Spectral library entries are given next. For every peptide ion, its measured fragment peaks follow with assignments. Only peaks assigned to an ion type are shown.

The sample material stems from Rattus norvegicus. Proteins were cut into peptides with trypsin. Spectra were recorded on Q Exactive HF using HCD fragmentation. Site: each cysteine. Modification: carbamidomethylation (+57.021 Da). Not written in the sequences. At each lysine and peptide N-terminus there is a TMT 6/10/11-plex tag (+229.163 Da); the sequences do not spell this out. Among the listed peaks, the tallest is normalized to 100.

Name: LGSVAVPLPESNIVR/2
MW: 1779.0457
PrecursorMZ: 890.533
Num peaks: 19
175.12 42 y(1)
230.17 100 tag ion
315.26 18 a(1)
343.26 35 b(1)
400.28 17 b(2)
487.31 25 b(3)
586.38 28 b(4)
588.34 23 y(5)
657.42 70 b(5)
728.49 9 a(6)
756.48 92 b(6)
814.45 16 y(7)
881.52 18 prec-H2O^2+
966.62 20 b(8)
1024.58 97 y(9)
1123.65 17 y(10)
1194.68 24 y(11)
1293.76 10 y(12)
1437.81 22 y(14)
Confidence: almost certain, 99%

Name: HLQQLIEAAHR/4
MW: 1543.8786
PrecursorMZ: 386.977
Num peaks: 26
101.07 40 imm. Q
102.06 25 imm. E
110.07 60 imm. H
156.59 17 y(2)^2+
175.12 73 y(1)
227.63 10 y(4)^2+
230.17 56 tag ion
283.15 14 y(5)-H2O^2+
294.17 6 y(2)-H2O
304.69 27 b(3)^2+
312.18 35 y(2)
339.23 8 a(1)
360.21 10 b(4)-NH3^2+
367.23 53 b(1)
368.72 100 b(4)^2+
383.21 57 y(3)
416.75 8 b(5)-NH3^2+
425.26 23 b(5)^2+
454.25 58 y(4)
480.31 21 b(2)
565.28 18 y(5)-H2O
583.30 55 y(5)
608.37 35 b(3)
696.38 11 y(6)
736.43 23 b(4)
849.51 7 b(5)
Confidence: almost certain, 99%